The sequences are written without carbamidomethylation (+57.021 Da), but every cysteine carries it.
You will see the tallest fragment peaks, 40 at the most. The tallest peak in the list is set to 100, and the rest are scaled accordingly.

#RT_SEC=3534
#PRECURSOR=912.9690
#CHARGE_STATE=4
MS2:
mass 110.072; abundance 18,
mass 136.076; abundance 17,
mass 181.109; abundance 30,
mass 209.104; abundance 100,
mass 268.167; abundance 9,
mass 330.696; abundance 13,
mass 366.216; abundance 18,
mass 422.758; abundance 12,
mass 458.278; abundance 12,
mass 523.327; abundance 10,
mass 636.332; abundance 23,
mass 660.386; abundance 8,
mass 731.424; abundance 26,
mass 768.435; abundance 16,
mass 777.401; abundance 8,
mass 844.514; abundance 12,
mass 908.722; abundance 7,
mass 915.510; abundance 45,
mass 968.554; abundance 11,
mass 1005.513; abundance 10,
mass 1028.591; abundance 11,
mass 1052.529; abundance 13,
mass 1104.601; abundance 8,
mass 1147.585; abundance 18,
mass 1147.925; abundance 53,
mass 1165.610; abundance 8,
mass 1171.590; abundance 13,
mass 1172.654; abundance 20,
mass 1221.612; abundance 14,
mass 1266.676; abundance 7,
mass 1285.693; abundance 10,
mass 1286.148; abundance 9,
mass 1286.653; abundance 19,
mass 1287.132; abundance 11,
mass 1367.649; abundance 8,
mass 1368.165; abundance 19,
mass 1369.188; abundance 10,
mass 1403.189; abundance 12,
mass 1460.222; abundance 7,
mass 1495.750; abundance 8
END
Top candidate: HAPGLIAALAYETANFYQKADHTLSSLEPAYSAK
Certainty: 90%
Alternative assignments: none close
Mods: none; Calculated mass: 3647.8260 Da; Precursor error: +5.7 ppm; Share of listed intensity explained: 70%; Cleavages seen: 11 of 33; From protein: BRO1 domain-containing protein BROX (BROX, Q5VW32); Protein positions: 204-237; Taxon: Homo sapiens; Observed mass: 3647.847 Da; Order taken from the database: H1-A2, P3-A7, T13-H22, S25-E28, P29-K34
Interpreted peaks: immonium H (110.072), immonium Y (136.076), a2 (181.109), b2 (209.104), int. PGL (268.167), b7 2+ (330.696), b8 2+ (366.216), b9 2+ (422.758), b10 2+ (458.278), int. PGLIAA (523.327), y6 (636.332), b7 (660.386), b8 (731.424), b9 (844.514), p-NH3 4+ (908.722), y10 (1052.529), y32 3+ (1147.585), y32 3+ isotope (1147.925), y11 (1165.610), y22 2+ (1221.612), y12 (1266.676), y23 2+ (1286.148), y23 2+ isotope (1286.653), y24 2+ (1367.649), y25 2+ (1403.189)

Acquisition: The analysed material came from Homo sapiens. Digestion of the proteins employed trypsin. The method of fragmentation was HCD.